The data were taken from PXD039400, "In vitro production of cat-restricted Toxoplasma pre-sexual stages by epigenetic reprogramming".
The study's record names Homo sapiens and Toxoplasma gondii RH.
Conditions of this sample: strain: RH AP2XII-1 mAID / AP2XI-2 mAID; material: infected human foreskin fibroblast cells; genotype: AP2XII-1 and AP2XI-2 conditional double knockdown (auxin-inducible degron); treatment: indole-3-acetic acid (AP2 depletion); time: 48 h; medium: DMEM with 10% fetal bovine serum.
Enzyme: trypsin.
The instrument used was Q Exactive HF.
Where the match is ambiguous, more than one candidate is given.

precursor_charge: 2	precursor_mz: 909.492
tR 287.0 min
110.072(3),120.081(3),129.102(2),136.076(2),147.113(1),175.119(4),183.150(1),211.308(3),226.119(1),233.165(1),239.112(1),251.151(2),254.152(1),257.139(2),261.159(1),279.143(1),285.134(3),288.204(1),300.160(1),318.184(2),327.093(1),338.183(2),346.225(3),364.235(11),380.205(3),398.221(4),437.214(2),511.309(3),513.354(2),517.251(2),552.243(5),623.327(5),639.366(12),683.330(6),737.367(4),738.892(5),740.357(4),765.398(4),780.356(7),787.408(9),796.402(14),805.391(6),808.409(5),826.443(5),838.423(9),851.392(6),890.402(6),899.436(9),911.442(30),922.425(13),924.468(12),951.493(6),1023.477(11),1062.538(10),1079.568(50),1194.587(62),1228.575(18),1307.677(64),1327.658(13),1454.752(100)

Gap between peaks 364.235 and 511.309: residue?
Gap 147.074: phenylalanine (F), residue mass 147.068.

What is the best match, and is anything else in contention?
LLHFLDQLTNWYVR
Est. probability: 0.99
Runners-up: none

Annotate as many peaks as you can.
y11 = 1454.752 | y10 = 1307.677 | y9 = 1194.587 | y8 = 1079.568 | y12++ = 796.402 | b3 = 364.235 | y8-NH3 = 1062.538 | y12-H2O++ = 787.408 | y6 = 838.423 | y7 = 951.493 | y4 = 623.327 | y5 = 737.367 | internal LHF = 398.221 | y1 = 175.119 | internal HF = 285.134 | imm(H) = 110.072 | imm(F) = 120.081 | b4 = 511.309 | b3-H2O = 346.225 | internal LH = 251.151 | internal HF-CO = 257.139 | imm(Y) = 136.076 | internal FL = 261.159 | internal FL-CO = 233.165
Further peaks fit a co-eluting peptide: LATALVAAM[Oxidation]QEGDAEAFTAALDDFDR, charge 3, m/z 910.10; its peaks: y3 = 437.214 | y4 = 552.243 | y6 = 780.356 | y7 = 851.392 | y8 = 922.425 | y9 = 1023.477